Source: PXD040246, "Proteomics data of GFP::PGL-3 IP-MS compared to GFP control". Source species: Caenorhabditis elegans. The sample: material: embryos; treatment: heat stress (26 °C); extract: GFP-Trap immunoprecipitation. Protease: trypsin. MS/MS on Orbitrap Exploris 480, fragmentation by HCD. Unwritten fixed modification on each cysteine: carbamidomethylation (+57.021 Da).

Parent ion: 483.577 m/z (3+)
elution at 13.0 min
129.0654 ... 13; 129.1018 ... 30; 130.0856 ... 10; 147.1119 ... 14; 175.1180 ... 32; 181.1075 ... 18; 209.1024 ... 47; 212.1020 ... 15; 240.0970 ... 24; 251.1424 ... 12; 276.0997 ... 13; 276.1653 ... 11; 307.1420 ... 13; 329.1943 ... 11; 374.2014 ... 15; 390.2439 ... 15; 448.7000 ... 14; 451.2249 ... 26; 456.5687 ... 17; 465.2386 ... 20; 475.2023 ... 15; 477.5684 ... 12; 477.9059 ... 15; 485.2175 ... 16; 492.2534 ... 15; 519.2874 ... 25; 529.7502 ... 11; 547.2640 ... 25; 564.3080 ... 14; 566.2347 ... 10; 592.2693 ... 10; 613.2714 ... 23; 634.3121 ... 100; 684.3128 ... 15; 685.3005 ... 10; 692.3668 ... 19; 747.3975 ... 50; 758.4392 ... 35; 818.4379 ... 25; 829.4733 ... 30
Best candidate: QQVM(ox)QAIDESKR (99%)
Chemical formula: C58H101N19O22S | Calculated mass: 1447.7089 Da | Bond coverage: 7 of 11 | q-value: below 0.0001 | From protein: Tat-binding homolog 7 (lex-1, P54816) | Protein positions: 96-107 | Neutral mass: 1447.709 Da
Fragment ions: 175.1180 -> y1 | 240.0970 -> b2-NH3 | 251.1424 -> y4-H2O 2+ | 276.0997 -> int(M(ox)Q) | 374.2014 -> y6 2+ | 390.2439 -> y3 | 465.2386 -> y8-NH3 2+ | 477.5684 -> p-H2O 3+ | 477.9059 -> p-H2O 3+ isotope | 485.2175 -> b4-H2O | 519.2874 -> y4 | 547.2640 -> y9 2+ | 613.2714 -> b5-H2O | 634.3121 -> y5 | 684.3128 -> b6-H2O | 685.3005 -> b6-NH3 | 747.3975 -> y6 | 818.4379 -> y7